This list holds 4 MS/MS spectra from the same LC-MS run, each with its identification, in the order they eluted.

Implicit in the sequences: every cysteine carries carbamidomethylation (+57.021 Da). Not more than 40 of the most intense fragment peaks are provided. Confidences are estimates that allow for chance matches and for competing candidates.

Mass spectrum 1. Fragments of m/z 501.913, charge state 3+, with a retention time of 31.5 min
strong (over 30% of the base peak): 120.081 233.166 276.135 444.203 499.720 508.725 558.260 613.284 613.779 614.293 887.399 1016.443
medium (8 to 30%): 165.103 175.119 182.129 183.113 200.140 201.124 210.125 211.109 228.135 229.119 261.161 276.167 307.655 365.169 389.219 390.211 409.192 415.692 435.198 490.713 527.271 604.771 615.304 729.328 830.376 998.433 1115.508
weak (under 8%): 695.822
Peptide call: LFQVQ(+0.98)GTDSHNTR 0.99
Molecular formula: C63H98N20O23; Protein: Villin-like protein (VILL, O15195)
Fragment assignments: 120.081 = Imm-F, 175.119 = y1, 200.140 = int QV-CO, 201.124 = int VQ(+0.98)-CO, 228.135 = int QV, 229.119 = int VQ(+0.98), 233.166 = a2, 261.161 = b2, 276.135 = int FQ, 276.167 = y2, 307.655 = y5^2, 365.169 = y6^2, 389.219 = b3, 390.211 = y3, 415.692 = y7^2, 435.198 = y8-H2O^2, 444.203 = y8^2, 499.720 = y9-H2O^2, 508.725 = y9^2, 527.271 = y4, 558.260 = y10^2, 613.284 = y11-H2O^2, 613.779 = y11-NH3^2, 695.822 = y12^2, 729.328 = y6, 830.376 = y7, 887.399 = y8, 998.433 = y9-H2O, 1016.443 = y9, 1115.508 = y10

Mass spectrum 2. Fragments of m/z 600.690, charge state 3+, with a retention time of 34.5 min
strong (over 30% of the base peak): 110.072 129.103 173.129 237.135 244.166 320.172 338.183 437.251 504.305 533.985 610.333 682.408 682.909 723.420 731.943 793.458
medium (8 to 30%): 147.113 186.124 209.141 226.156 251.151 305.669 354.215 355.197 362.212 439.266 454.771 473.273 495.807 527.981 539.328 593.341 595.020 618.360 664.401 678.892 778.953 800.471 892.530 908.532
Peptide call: SIHVKLDVGKLHTQPK 0.99
Molecular formula: C81H138N24O22; Protein: Villin-like protein (VILL, O15195)
Fragment assignments: 110.072 = Imm-H, 129.103 = y1-H2O, 147.113 = y1, 173.129 = a2, 186.124 = int GK, 209.141 = int HV-CO, 226.156 = y2-H2O, 237.135 = int HV, 244.166 = y2, 251.151 = int IH, 305.669 = y5^2, 320.172 = b3-H2O, 338.183 = b3, 354.215 = y3-H2O, 355.197 = y3-NH3, 362.212 = y6^2, 437.251 = b4, 454.771 = y8^2, 473.273 = y4, 504.305 = y9^2, 533.985 = y14^3, 539.328 = b10^2, 595.020 = p-NH3^3, 610.333 = y5, 618.360 = y11^2, 664.401 = b12^2, 682.408 = y12^2, 682.909 = y12^2 iso1, 723.420 = y6, 731.943 = y13^2, 778.953 = b14^2, 793.458 = b7, 800.471 = y14^2, 892.530 = b8, 908.532 = y8

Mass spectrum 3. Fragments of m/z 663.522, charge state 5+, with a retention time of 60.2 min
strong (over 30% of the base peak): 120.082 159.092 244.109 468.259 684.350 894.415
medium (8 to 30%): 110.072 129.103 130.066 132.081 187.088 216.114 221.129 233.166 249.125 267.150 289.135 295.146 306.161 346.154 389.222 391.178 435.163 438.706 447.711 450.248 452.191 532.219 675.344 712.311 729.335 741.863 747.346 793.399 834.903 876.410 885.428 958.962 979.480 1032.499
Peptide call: QGHEPPTFIGWFFTWDPYKWTSHPSHK 0.90
Molecular formula: C161H209N39O39; Protein: Villin-like protein (VILL, O15195)
Fragment assignments: 110.072 = Imm-H, 120.082 = Imm-F, 129.103 = y1-H2O, 159.092 = Imm-W, 216.114 = int GW-CO, 221.129 = int TF-CO, 244.109 = int GW, 249.125 = int TF, 267.150 = y2-NH3, 295.146 = int FF, 389.222 = int PYK, 391.178 = int GWF, 435.163 = b4-NH3, 438.706 = b8-H2O^2, 447.711 = b8^2, 450.248 = y4-H2O, 452.191 = b4, 468.259 = y4, 532.219 = b5-NH3, 675.344 = y11-H2O^2, 684.350 = y11^2, 729.335 = b7-H2O, 741.863 = y12^2, 747.346 = b7, 793.399 = y7, 834.903 = y13^2, 876.410 = b8-H2O, 885.428 = y14^2, 894.415 = b8, 958.962 = y15^2, 979.480 = y8, 1032.499 = y16^2

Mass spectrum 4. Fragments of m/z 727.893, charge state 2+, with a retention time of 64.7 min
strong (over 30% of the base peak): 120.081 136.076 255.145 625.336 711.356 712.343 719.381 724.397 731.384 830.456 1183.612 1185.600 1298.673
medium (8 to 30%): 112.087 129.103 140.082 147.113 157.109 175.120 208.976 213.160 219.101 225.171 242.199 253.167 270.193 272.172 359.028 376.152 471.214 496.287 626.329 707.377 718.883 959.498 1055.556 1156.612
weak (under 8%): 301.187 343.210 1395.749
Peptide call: RLPEEVPSFQPR 0.99
Molecular formula: C65H103N19O19; Protein: Villin-like protein (VILL, O15195)
Fragment assignments: 112.087 = Imm-R-NH3, 120.081 = Imm-F, 157.109 = y1-H2O, 175.120 = y1, 242.199 = a2, 253.167 = b2-NH3, 255.145 = y2-NH3, 270.193 = b2, 272.172 = y2, 496.287 = b4, 625.336 = b5, 707.377 = b6-NH3, 718.883 = p-H2O^2, 719.381 = p-NH3^2, 724.397 = b6, 731.384 = y6, 830.456 = y7, 959.498 = y8, 1055.556 = b9, 1183.612 = b10, 1185.600 = y10, 1298.673 = y11

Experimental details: In terms of species, the sample is from Homo sapiens. Proteins were digested with trypsin. Acquired with HCD fragmentation.